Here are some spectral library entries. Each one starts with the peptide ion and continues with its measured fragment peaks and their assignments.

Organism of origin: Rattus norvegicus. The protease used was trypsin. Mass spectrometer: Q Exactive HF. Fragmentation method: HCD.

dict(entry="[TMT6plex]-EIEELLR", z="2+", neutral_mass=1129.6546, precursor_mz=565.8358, mz=np.array([101.0711, 102.0557, 104.0530, 110.0718, 115.0864, 120.0813, 136.0759, 158.0926, 159.0911, 171.1114, 175.1193, 175.1550, 185.1638, 198.0759, 230.1706, 242.1490, 248.1810, 271.1763, 329.7376, 331.2148, 343.2534, 359.2118, 365.7150, 376.2761, 395.7257, 401.2882, 420.8052, 434.8068, 472.3000, 477.3241, 486.3214, 489.3627, 500.3285, 504.3367, 505.3194, 509.3335, 522.8529, 530.3303, 539.3406, 556.8265, 585.3754, 590.4092, 601.3398, 606.3587, 653.3890, 671.3415, 672.3417, 674.3122, 686.3964, 689.4816, 702.3934, 730.3840, 772.4567, 775.4138, 781.3172, 787.3988, 790.4297, 792.4302, 843.4700, 894.3999, 900.4885, 956.5522, 972.5386, 973.5447]), RelativeIntensity=np.array([10, 13, 8, 100, 7, 46, 29, 14, 15, 9, 90, 7, 9, 17, 84, 9, 29, 13, 11, 8, 11, 19, 8, 94, 15, 20, 8, 14, 17, 48, 8, 14, 13, 16, 19, 12, 17, 15, 12, 8, 8, 34, 16, 10, 38, 11, 11, 26, 8, 17, 10, 59, 17, 10, 20, 28, 9, 24, 44, 15, 14, 16, 18, 38]), ann=["", "E immonium", "", "", "", "", "", "y1-NH3", "", "", "y1", "", "", "", "tag ion", "", "", "y2-NH3", "", "a1", "", "b1", "", "", "", "y3", "", "", "b2", "", "", "", "", "", "", "", "", "y4", "", "p-H2O++", "", "", "b3", "", "", "", "", "", "", "", "a4", "b4", "y6", "", "", "", "", "", "b5", "", "", "b6", "", ""])
Posterior probability: 90%

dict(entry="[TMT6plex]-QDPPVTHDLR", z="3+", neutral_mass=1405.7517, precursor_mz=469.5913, mz=np.array([110.0718, 112.0874, 115.0868, 158.0925, 169.1335, 175.1193, 217.1102, 217.1369, 230.1706, 239.1144, 248.1795, 255.1444, 270.6474, 273.2121, 285.6577, 288.2029, 315.2611, 319.6799, 321.1735, 342.2499, 343.2546, 358.2296, 358.7216, 360.2799, 376.2755, 379.7346, 385.2573, 390.5754, 393.2314, 396.7332, 396.9134, 398.9076, 400.7600, 401.2708, 403.2309, 404.5826, 410.5863, 414.2465, 419.2322, 431.5685, 437.2423, 442.3144, 443.2460, 443.3185, 447.3103, 467.7597, 471.3141, 472.2530, 473.2568, 514.3184, 528.3156, 528.8327, 536.8323, 540.2906, 541.8096, 570.3090, 577.3019, 638.3507, 641.3373, 647.3188, 740.4088, 741.4033, 766.4346, 837.4589]), RelativeIntensity=np.array([17, 9, 4, 3, 5, 21, 5, 9, 15, 3, 3, 3, 6, 4, 3, 41, 8, 3, 3, 6, 34, 8, 2, 3, 5, 2, 7, 8, 2, 3, 2, 13, 4, 3, 5, 29, 17, 3, 6, 5, 24, 3, 10, 12, 6, 7, 100, 3, 76, 3, 3, 3, 3, 11, 3, 26, 2, 3, 24, 6, 8, 3, 3, 10]), ann=["H immonium", "R-NH3 immonium", "", "y1-NH3", "", "y1", "", "", "tag ion", "int(TH)", "", "", "y4++", "", "", "y2", "", "", "y5++", "", "", "b1", "", "", "", "", "", "", "", "", "", "", "", "", "y3", "", "", "", "y7++", "", "", "", "", "", "", "y8++", "", "", "b2", "", "", "", "", "y4", "", "b3", "", "", "y5", "int(PPVTHD)", "y6", "", "b5", "y7"])
Posterior probability: 99%

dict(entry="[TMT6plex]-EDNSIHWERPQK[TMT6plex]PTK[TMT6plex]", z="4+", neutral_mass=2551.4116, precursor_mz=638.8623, mz=np.array([110.0718, 175.1193, 217.6127, 230.1705, 248.1812, 284.1241, 319.1733, 331.2192, 369.1998, 376.2760, 438.2889, 445.2614, 463.2304, 474.2407, 491.2408, 574.3730, 578.8766, 585.2793, 587.3179, 589.0189, 606.3298, 606.8172, 616.8348, 617.3380, 619.6693, 621.3377, 624.3500, 627.8565, 628.1035, 629.8495, 630.3436, 633.3470, 633.6725, 634.6049, 634.8568, 660.3553, 675.3170, 693.7372, 694.0708, 698.3621, 698.8454, 732.4044, 732.7284, 775.0901, 788.4050, 793.4290, 794.4172, 798.7733, 799.1035, 814.4891, 832.4353, 873.4340, 879.4490, 879.9546, 880.4783, 880.9657, 883.0134, 883.5275, 884.4313, 937.4274, 981.4742, 1118.5902, 1119.5764, 1121.5828]), RelativeIntensity=np.array([35, 31, 20, 56, 19, 7, 7, 7, 8, 24, 10, 10, 12, 16, 11, 9, 26, 10, 15, 13, 11, 30, 9, 10, 8, 9, 8, 11, 10, 17, 21, 18, 34, 42, 66, 9, 16, 17, 24, 9, 10, 18, 10, 14, 22, 14, 10, 32, 100, 26, 12, 13, 9, 20, 18, 22, 18, 11, 8, 17, 12, 9, 18, 20]), ann=["H immonium", "", "", "tag ion", "", "", "", "a1", "", "y1", "y7+++", "", "b6++", "b2", "", "y3", "y6++", "", "", "y10+++", "", "", "", "", "", "", "", "", "", "", "", "", "", "p-NH3++++", "p-NH3++++ M+1", "b12+++", "b4", "y13+++", "y13+++ M+1", "", "b9++", "", "", "", "b5", "", "", "", "", "y9++", "", "", "", "", "", "", "y10++", "", "", "", "", "", "", ""])
Posterior probability: 99%

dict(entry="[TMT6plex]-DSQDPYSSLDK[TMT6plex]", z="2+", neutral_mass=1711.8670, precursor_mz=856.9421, mz=np.array([138.0553, 168.0657, 173.1496, 175.1197, 186.0772, 204.0867, 216.8677, 216.8868, 216.9072, 216.9274, 230.1706, 246.1548, 248.1823, 259.9441, 273.2108, 304.3067, 345.1974, 376.2761, 404.2364, 432.2280, 459.2417, 491.3053, 504.2783, 560.2884, 578.3005, 603.3281, 604.3872, 640.3904, 675.1213, 675.1833, 675.3160, 688.3130, 691.4240, 729.4185, 778.4514, 797.9230, 825.4435, 825.9600, 829.4837, 830.4583, 839.4414, 847.9315, 848.4326, 849.9088, 935.4345, 941.5154, 1022.4938, 1023.4762, 1028.5265, 1038.5675, 1076.4568, 1109.4968, 1153.5969, 1223.6058, 1337.6084, 1338.5917, 1368.6685, 1370.6917, 1484.7277, 1554.7323, 1555.7421, 1556.7557, 1558.7350, 1560.7161]), RelativeIntensity=np.array([12, 5, 3, 2, 3, 6, 3, 7, 8, 3, 37, 2, 4, 3, 3, 5, 16, 53, 2, 4, 3, 7, 2, 8, 3, 4, 3, 8, 2, 3, 100, 6, 7, 3, 8, 3, 4, 3, 4, 2, 2, 10, 13, 4, 4, 2, 3, 2, 5, 60, 4, 3, 4, 3, 16, 12, 4, 3, 3, 4, 14, 17, 13, 3]), ann=["", "", "", "", "", "", "", "", "", "", "tag ion", "", "", "", "", "", "b1", "y1", "a2", "b2", "", "y2", "", "b3", "", "", "y3", "", "", "", "b4", "", "y4", "", "y5", "", "", "", "", "", "", "p-H2O++", "p-NH3++", "", "b6", "y6", "", "", "", "y7", "", "b8", "y8", "", "b10", "", "", "", "", "", "", "", "", ""])
Posterior probability: 99%